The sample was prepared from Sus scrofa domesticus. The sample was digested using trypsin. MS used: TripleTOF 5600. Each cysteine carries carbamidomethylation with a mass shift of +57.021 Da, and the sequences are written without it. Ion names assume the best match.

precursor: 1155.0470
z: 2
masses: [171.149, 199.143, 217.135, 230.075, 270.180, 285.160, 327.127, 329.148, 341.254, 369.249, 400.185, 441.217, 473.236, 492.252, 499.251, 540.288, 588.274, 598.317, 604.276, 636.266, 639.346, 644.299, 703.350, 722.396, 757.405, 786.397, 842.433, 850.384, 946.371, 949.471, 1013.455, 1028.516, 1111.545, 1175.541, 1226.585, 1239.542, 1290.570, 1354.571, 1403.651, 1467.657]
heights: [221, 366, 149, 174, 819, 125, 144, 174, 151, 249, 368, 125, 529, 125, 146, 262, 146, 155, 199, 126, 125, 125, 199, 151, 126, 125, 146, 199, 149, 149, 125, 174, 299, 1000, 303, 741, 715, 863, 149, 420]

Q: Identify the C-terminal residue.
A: Lysine [K].

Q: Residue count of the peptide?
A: 19 residues.

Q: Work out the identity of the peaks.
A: y3 at 441.22, y4 at 604.28, y5 at 703.35, y6 at 850.38, y7 at 1013.46, y9 at 1239.54, y10 at 1354.57, y11 at 1467.66, b2 at 199.14, b3 at 270.18, b4 at 369.25, b6 at 598.32, b8 at 842.43, y5-CH4SO at 639.35, y9-CH4SO at 1175.54, y10-CH4SO at 1290.57, y11-CH4SO at 1403.65, a2 at 171.15, a4 at 341.25, internal ND at 230.08, internal NDP at 327.13, internal VND at 329.15, internal AVND at 400.19, internal DPFI at 473.24, internal PEYM[+15.9949]V at 636.27

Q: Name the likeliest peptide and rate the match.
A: VVAVNDPFIDPEYM[+15.9949]VYM[+15.9949]FK
Conf.: 99%

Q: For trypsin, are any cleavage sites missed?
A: Missed cleavages: none.

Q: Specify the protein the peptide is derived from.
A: Glyceraldehyde-3-phosphate dehydrogenase (A0A8D1W7N8), residues 103 to 121 (not unique: other genes encoding it, 6).

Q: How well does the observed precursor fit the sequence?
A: The expected m/z is 1155.0471, making the error -0.1 ppm.